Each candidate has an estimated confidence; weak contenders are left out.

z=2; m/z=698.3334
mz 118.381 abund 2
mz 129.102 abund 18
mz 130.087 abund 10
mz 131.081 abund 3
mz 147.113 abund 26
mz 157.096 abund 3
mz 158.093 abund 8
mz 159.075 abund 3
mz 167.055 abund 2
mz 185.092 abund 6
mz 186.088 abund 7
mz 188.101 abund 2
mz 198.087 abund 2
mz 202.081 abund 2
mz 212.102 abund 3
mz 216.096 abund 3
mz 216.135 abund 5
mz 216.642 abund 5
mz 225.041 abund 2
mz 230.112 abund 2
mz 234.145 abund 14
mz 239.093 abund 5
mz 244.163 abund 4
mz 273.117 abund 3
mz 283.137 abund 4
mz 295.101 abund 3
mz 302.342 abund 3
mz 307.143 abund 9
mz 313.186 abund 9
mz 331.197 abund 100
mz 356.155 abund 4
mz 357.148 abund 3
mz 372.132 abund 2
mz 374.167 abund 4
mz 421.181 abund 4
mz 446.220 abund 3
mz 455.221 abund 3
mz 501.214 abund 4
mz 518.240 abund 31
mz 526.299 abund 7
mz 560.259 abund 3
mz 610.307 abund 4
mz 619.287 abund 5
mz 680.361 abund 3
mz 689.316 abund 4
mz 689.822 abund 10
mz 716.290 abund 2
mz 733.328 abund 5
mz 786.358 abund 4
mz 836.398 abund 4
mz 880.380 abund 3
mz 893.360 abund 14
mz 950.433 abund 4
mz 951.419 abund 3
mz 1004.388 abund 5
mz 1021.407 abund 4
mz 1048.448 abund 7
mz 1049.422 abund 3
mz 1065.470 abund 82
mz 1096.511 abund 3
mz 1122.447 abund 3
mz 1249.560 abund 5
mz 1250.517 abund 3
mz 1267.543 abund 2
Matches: {"NANGPRPENDPSK": "99%"}
Mods: none
Error: -1.2 ppm
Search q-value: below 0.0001
Residues the ladder does not order: N1-A2, N3-G4, P5-R6
Annotated peaks: y_1-H2O 129.10, y_1-NH3 130.09, y_1 147.11, internal PS-CO 157.10, a_2 158.09, internal PS 185.09, b_2 186.09, y_2-H2O 216.14, y_2 234.15, y_3-H2O 313.19, y_3 331.20, b_4 357.15, y_4 446.22, y_5 560.26, b_6 610.31, y_6 689.32, p-NH3++ 689.82, y_7 786.36, b_8 836.40, b_9 950.43, b_10-NH3 1048.45, b_10 1065.47, b_12 1249.56
Looks chimeric with: ASNTQC(cam)NTPNC(cam)K/2 at m/z 697.79, with b_2 159.08, b_3 273.12, y_2 307.14, b_4 374.17, y_4 518.24, y_5 619.29, y_6 733.33, y_7 893.36

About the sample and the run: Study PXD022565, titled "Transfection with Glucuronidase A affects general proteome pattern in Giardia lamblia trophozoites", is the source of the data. Sampled organism(s): Giardia duodenalis assemblage B. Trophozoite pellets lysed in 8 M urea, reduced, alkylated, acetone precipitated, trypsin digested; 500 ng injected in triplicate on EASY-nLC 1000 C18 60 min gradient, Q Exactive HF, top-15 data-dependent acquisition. The sample: strain: WBC6; material: trophozoites; genotype: wild type (untransfected); medium: modified TYI-S-33. The peptides result from digestion with trypsin. Fragmentation was carried out by HCD, with Q Exactive HF as the instrument.